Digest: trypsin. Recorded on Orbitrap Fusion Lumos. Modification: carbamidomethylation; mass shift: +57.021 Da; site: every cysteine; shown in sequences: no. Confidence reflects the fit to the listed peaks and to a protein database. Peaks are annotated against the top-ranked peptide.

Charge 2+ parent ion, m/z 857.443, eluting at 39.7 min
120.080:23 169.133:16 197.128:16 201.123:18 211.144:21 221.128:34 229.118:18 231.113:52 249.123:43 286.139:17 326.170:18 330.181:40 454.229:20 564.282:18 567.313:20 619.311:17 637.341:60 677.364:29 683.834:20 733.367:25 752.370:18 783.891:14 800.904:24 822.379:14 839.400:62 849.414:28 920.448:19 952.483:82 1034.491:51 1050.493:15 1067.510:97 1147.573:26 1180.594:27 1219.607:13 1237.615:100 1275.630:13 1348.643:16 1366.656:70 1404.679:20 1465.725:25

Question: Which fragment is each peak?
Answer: b2 (211.144), GDI internal (286.139), PVE internal (326.170), PVEQ internal (454.229), y5 (564.282), b5 (567.313), y6 (677.364), y14^2 (752.370), y15^2 (800.904), y8 (849.414), y9 (920.448), y10 (1034.491), y11 (1147.573), y12 (1275.630), y13 (1404.679)

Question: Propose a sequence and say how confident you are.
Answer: IPVEQLNAGDIGCTVK [almost certain]
Likely also present: FTVEGLDLSDGRYNK (2+), giving b2 (249.123), y5 (637.341), y7 (839.400), y8 (952.483), y9 (1067.510), y10 (1180.594), y11 (1237.615), y12 (1366.656), y13 (1465.725)